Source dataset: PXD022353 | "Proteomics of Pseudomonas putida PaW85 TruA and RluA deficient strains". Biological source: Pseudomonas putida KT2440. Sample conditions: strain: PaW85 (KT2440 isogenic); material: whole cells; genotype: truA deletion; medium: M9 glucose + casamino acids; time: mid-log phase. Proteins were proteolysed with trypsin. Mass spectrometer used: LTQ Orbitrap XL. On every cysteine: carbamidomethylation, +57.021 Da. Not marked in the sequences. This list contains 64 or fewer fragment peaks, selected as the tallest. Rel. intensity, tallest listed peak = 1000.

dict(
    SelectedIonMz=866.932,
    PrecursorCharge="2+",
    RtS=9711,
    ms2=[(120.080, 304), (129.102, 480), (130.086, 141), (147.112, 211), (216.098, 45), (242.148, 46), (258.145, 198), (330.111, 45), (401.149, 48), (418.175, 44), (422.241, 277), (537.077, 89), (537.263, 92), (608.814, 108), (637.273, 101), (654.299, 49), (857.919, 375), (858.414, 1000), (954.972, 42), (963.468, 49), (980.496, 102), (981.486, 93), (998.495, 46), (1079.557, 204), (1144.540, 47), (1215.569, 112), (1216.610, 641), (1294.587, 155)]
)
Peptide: QSMAVHVQAMLDFQK (prob. 0.99)
PTMs: none | Theoretical neutral mass: 1731.8436 Da | Matched intensity: 91% | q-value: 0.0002 | Organism: Pseudomonas putida | Residues whose order the peaks leave open: Q1-S2, M3-A4, Q8-L11, F13-Q14
Interpreted peaks:
m/z 858.414: prec-NH3(2+)
m/z 1216.610: y10
m/z 129.102: y1-H2O
m/z 857.919: prec-H2O(2+)
m/z 120.080: immonium F
m/z 422.241: y3
m/z 147.112: y1
m/z 1079.557: y9
m/z 258.145: y2-NH3
m/z 1294.587: b12-NH3
m/z 130.086: y1-NH3
m/z 608.814: y10(2+)
m/z 980.496: y8
m/z 637.273: b6-NH3
m/z 537.263: y4
m/z 963.468: y8-NH3
m/z 654.299: b6
m/z 401.149: b4-NH3
m/z 330.111: b3-NH3
m/z 216.098: b2
m/z 418.175: b4